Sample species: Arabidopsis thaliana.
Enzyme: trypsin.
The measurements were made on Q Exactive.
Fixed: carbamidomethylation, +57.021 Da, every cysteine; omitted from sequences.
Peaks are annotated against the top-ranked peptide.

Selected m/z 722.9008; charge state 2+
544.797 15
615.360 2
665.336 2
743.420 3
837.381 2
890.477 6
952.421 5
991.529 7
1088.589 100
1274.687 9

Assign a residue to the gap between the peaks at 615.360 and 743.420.
Subtraction gives 128.060, which matches the residue mass of glutamine (Q) (128.059).

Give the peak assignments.
- y5, 615.36
- y6, 743.42
- y7, 890.48
- y8, 991.53
- y9, 1088.59
- y9++, 544.80
- y11, 1274.69

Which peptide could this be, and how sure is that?
AVSVPTFQQAIQR, near certain

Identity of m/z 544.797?
At m/z 544.797: y9++, corresponding to the last 9 residues (PTFQQAIQR), charge 2+.

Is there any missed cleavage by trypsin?
No missed cleavages.